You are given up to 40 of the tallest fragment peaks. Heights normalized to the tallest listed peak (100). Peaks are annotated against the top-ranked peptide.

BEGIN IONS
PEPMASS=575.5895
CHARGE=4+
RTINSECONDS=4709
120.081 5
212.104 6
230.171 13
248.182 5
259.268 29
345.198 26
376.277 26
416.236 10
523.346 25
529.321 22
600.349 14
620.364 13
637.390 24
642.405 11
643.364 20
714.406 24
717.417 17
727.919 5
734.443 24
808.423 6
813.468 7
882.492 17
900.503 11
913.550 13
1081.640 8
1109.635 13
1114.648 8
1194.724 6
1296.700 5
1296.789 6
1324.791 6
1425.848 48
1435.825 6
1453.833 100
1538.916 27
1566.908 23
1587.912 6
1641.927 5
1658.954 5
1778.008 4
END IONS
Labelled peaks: 376.277 = y1; 523.346 = y2; 637.390 = y3; 734.443 = y4; 1587.912 = y12; 1658.954 = y13; 620.364 = y3-17; 717.417 = y4-17; 1324.791 = y9-18; 1641.927 = y13-17; 1435.825 = b12-17; 120.081 = immonium F; 230.171 = intact tag
First choice: (tmt)-NAIIATGSRPIELPNFK(tmt) [90%]
Mods: a TMT 6/10/11-plex tag on the N-terminus and a TMT 6/10/11-plex tag on K17 | Matched intensity: 27% | Cleavages seen: 6 of 16 | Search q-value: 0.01 | From protein: Dihydrolipoyl dehydrogenase (pdhD, P21880) | Residues: 142-158 | Protein's organism: Bacillus subtilis | Measured neutral mass: 2298.329 Da | Residues the ladder does not order: N1-I4, T6-L13

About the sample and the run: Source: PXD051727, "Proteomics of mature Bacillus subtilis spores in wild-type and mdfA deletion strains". The sample material stems from Bacillus subtilis PY79. Digestion of the proteins employed trypsin. For these measurements the instrument was Orbitrap Fusion.